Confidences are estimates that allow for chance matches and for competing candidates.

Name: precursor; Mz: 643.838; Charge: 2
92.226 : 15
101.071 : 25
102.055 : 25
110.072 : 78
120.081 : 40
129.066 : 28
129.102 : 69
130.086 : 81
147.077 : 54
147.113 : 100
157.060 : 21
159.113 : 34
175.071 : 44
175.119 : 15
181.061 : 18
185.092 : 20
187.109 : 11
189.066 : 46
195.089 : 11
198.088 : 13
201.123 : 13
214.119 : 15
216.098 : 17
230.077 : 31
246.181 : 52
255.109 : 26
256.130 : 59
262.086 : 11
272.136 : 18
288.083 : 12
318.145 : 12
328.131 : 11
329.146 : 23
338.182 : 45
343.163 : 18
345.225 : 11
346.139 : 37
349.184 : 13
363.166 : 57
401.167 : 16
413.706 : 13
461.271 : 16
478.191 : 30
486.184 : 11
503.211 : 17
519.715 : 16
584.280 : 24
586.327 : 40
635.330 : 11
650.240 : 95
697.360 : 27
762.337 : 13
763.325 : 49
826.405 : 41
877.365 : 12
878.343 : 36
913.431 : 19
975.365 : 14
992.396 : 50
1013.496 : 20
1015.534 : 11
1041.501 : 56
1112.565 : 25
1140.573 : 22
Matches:
1. DRPNTIESQVK - 99%
Molecular formula: C53H91N17O20; Calculated mass: 1285.6626 Da; Bond coverage: 8 of 10; Protein match: Phenoloxidase-activating factor 2 (SPH93, Q9VJD7); Position in protein: 92-102; Species: Drosophila melanogaster; Order not shown by the fragments: P3-T5
Assigned peaks:
147.113 y1
130.086 y1-NH3
129.102 y1-H2O
1041.501 b9
246.181 y2
826.405 b7
586.327 y10^2
697.360 b6
255.109 b2-NH3
1112.565 a10
101.071 imm Q
102.055 imm E
584.280 b5
1140.573 b10
1013.496 a9
913.431 b8
272.136 b2
461.271 y4
349.184 b6^2
413.706 b7^2
635.330 precursor-NH3^2
1015.534 y9

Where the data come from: Sample origin: Drosophila melanogaster. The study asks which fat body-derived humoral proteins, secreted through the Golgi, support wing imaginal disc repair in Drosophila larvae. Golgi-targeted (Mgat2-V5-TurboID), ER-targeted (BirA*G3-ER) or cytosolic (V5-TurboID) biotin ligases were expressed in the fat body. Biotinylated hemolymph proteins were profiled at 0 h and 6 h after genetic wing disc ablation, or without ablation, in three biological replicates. The protease here was trypsin. Mass spectrometer Q Exactive, fragmentation HCD.